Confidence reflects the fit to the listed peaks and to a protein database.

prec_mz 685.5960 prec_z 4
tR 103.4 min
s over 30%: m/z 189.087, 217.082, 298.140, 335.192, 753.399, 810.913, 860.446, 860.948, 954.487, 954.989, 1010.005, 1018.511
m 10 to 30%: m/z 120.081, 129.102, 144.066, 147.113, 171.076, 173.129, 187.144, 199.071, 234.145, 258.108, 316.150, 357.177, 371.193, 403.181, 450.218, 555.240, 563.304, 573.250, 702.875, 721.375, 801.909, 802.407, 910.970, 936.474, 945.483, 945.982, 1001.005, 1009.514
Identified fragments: y1 at 147.113; y2 at 234.145; y3 at 335.192; y4 at 450.218; y5 at 563.304; y7 at 721.375; y13 2+ at 702.875; y14 2+ at 753.399; y15 2+ at 810.913; y16 2+ at 860.446; y17 2+ at 910.970; y18 2+ at 954.487; y19 2+ at 1018.511; b2 at 217.082; b3 at 316.150; b4 at 403.181; b19 2+ at 1010.005; y1-H2O at 129.102; y15-H2O 2+ at 801.909; y18-H2O 2+ at 945.483; y19-H2O 2+ at 1009.514; b2-H2O at 199.071; b3-H2O at 298.140; b6-H2O at 573.250; b19-H2O 2+ at 1001.005; a2 at 189.087; y15-H2O 2+ isotope at 802.407; y16 2+ isotope at 860.948; y18-H2O 2+ isotope at 945.982; y18 2+ isotope at 954.989
Sequence: DTVSSTIQSTVDTTQRVAQSAIDTSK
Posterior probability: 99%
Monoisotopic mass: 2738.3570 Da
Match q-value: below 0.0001
Source protein: Perilipin-4-like isoform X1 (LOC113502218, A0A7E5WFK9)
Position in protein: 134-159
Organism: Trichoplusia ni
Stretches of unproven order: D1-T2, S5-I7, T14-Q19, S20-A21

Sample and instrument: The sample is from Trichoplusia ni. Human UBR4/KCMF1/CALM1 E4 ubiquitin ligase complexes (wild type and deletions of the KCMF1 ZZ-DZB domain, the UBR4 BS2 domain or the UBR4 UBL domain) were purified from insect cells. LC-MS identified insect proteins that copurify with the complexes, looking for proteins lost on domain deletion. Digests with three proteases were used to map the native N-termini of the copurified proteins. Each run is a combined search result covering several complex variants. The sample: strain: High Five cells; material: purified recombinant human UBR4/KCMF1/CALM1 complex with copurified insect proteins; extract: HisTrap affinity and size-exclusion purification. Cleaved with trypsin. Acquired on Orbitrap Exploris 480 with HCD.